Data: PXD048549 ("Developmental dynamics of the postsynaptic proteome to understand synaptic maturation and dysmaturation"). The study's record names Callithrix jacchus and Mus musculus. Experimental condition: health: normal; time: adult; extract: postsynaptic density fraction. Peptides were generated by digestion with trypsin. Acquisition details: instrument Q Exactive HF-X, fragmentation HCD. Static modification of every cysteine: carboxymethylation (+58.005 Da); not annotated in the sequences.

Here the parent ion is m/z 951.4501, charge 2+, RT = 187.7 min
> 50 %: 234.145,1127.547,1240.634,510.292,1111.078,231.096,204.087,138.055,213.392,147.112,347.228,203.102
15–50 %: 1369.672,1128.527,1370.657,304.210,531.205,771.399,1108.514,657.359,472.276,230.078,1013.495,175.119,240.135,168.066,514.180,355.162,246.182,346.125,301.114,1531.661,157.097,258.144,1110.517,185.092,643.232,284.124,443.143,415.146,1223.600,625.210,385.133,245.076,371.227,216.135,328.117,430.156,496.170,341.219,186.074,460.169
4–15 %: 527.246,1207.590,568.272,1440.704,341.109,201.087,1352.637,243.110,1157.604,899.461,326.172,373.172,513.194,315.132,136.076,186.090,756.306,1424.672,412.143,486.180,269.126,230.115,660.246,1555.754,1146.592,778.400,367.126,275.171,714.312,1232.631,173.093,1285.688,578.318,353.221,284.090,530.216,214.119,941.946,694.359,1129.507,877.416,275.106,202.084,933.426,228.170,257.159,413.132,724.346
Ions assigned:
147.11 → y1+ +K
275.17 → y2+ +Q
1108.51 → y9+
1207.59 → y10+ +V
1531.66 → y12+ +CY
258.14 → b2+ +EK
371.23 → b3+ +L
257.16 → y2-H2O+
240.14 → b2-H2O+
353.22 → b3-H2O+
136.08 → Y immonium
Ranked matches:
1. EKLCYVGYNIEQEQK | strong, 90%
Formula: C83H128N20O29S
Calculated monoisotopic mass: 1900.8877 Da
Error: -1.1 ppm
Intensity explained: 10%
Observed mass: 1900.886 Da
Order not fixed by the main ion series: E1-K2, C4-Y5, G7-E13